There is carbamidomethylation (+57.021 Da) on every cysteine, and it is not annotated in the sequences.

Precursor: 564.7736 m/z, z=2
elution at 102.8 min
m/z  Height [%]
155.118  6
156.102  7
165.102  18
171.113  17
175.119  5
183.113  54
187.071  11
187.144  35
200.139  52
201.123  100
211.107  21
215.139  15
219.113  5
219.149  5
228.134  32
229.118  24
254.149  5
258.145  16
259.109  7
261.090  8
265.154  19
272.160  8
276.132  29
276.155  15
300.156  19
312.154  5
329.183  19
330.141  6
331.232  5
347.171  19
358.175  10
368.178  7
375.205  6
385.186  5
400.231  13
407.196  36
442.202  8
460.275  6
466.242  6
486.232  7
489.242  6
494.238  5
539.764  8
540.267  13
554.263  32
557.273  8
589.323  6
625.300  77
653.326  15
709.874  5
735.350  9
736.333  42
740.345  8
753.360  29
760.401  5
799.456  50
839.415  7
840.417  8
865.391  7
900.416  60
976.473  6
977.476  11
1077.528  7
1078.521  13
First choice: EVFQAFMEK (0.99)
Mods: none
Elemental formula: C52H77N11O15S
Theoretical neutral mass: 1127.5321 Da
Precursor error: +0.5 ppm
Cleavages seen: 6 of 8
Observed mass: 1127.533 Da
Fragment ions: y2 +EK 276.155, y3 +M 407.196, y4 +F 554.263, y5 +A 625.300, y6 +Q 753.360, b2 +EV 229.118, y2-H2O 258.145, y6-H2O 735.350, y6-NH3 736.333, y6-H2O^2 368.178, y7-NH3^2 442.202, b2-H2O 211.107, b3-H2O 358.175, b4-H2O 486.232, b5-H2O 557.273, a2 201.123, int(AF) 219.113, int(ME) 261.090, int(FQ) 276.132, int(FQA) 347.171, int(VFQ) 375.205, int(FQAF) 494.238
Likely interfering peptide: GITINITHVEYETAK, charge 3, m/z 563.63; its peaks: b2 171.113, b3 272.160, y6 740.345, y7 839.415, y8 976.473

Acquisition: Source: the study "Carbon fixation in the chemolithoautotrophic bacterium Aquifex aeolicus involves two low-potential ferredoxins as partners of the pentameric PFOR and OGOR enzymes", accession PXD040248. Sample origin: Aquifex aeolicus. Conditions of this sample: strain: VF5; material: cells; medium: SME mineral medium with thiosulfate under H2/CO2; time: late exponential phase; extract: total protein extract (5% SDS), S-Trap digestion. Digest: trypsin. Mass spectrometer: Q Exactive. Fragmentation method: HCD.